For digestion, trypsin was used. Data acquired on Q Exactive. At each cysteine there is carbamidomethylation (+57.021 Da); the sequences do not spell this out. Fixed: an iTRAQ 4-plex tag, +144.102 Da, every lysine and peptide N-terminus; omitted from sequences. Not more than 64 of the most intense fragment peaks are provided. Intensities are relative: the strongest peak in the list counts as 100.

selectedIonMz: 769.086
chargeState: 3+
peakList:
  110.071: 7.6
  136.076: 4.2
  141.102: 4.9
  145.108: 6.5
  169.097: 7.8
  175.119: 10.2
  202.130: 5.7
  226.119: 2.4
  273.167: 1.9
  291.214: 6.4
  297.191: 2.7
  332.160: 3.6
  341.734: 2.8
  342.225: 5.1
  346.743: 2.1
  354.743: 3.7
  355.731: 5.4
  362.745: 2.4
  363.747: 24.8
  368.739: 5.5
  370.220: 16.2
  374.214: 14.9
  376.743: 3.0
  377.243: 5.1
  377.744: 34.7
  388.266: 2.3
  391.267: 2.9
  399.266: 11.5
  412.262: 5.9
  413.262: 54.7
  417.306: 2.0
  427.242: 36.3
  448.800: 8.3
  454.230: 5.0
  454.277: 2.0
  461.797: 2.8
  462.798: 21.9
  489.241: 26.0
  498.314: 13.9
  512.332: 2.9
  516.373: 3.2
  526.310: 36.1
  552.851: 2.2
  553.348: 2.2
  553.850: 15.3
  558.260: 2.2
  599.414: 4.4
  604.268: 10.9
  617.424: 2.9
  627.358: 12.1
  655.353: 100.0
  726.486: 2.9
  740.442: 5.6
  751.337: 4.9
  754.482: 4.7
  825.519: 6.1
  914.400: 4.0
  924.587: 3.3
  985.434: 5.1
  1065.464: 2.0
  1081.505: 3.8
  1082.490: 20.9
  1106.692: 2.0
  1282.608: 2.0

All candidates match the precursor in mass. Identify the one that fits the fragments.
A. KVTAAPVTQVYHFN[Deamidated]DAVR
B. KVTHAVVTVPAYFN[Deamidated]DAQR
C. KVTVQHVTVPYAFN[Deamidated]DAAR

KVTHAVVTVPAYFN[Deamidated]DAQR, option B. The matched b and y ions number 4 for A, 19 for B and 4 for C.

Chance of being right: 0.99
Fragment ions: imm H = 110.07; imm Y = 136.08; PA-CO internal = 141.10; whole tag = 145.11; PA internal = 169.10; y1 = 175.12; PAY internal = 332.16; b4-H2O^2 = 368.74; y3 = 374.21; b4^2 = 377.74; b5^2 = 413.26; b1 = 417.31; b6^2 = 462.80; y4 = 489.24; b7^2 = 512.33; b2 = 516.37; b8-H2O^2 = 553.85; b3-H2O = 599.41; y5 = 604.27; b3 = 617.42; a4 = 726.49; y6 = 751.34; b4 = 754.48; b5 = 825.52; y7 = 914.40; b6 = 924.59; y8 = 985.43; y9-NH3 = 1065.46; y9 = 1082.49; b8-H2O = 1106.69; y11 = 1282.61